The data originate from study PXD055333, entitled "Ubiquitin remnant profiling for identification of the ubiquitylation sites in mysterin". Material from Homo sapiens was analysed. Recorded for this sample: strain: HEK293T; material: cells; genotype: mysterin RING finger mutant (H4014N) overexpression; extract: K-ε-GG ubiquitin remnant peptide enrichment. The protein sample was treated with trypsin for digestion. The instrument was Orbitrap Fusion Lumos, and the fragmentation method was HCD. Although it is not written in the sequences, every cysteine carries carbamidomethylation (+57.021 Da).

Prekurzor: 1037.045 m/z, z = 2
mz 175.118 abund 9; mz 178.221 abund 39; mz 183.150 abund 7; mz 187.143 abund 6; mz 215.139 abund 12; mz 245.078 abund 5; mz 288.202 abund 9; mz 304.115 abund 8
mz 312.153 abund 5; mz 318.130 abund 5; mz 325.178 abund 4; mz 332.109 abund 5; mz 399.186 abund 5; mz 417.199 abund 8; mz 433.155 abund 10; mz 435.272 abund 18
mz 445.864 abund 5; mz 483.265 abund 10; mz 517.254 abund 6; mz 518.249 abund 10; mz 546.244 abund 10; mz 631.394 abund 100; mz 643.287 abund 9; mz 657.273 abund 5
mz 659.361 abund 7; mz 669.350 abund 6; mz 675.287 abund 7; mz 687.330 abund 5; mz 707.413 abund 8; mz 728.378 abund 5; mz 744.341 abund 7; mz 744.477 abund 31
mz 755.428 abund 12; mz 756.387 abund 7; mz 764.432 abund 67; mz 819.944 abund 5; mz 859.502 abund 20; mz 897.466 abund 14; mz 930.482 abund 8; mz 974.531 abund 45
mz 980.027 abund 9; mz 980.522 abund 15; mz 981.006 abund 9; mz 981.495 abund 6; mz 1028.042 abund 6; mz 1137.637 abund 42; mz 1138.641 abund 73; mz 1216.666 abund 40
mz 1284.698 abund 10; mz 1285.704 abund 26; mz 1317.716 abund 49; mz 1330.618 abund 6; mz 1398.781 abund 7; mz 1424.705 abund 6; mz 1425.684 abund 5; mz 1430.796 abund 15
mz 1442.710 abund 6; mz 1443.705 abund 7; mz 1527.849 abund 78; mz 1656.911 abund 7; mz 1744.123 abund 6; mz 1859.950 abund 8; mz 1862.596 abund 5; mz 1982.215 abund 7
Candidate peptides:
1. ITSDEPLTK(gg)DDIPVFLR	99%
Formula: C92H149N23O31
Calculated mass: 2072.0790 Da
Share of listed intensity explained: 63%
Protein match: Ataxin-10 (ATXN10, Q9UBB4)
Protein positions: 254-270
Protein's organism: Homo sapiens
Order taken from the database: I1-T2, S3-D4, P13-V14
Peaks accounted for: 631.394 [y5] | 1527.849 [y12] | 764.432 [y12^2] | 1317.716 [y10] | 974.531 [y8] | 1216.666 [y9] | 744.477 [y6] | 859.502 [y7] | 435.272 [y3] | 1430.796 [y11] | 215.139 [b2] | 755.428 [y12-H2O^2] | 433.155 [int TSDE] | 546.244 [b5] | 518.249 [a5] | 288.202 [y2] | 643.287 [b6] | 175.118 [y1] | 304.115 [int TSD] | 417.199 [b4] | 756.387 [b7] | 1443.705 [b12 M+1] | 659.361 [y10^2] | 1656.911 [y13] | 187.143 [a2] | 1028.042 [prec-H2O^2] | 1442.710 [b12] | 1424.705 [b12-H2O] | 819.944 [y13-H2O^2] | 728.378 [a7] | 1425.684 [b12-NH3] | 332.109 [int SDE] | 399.186 [b4-H2O] | 245.078 [int DE]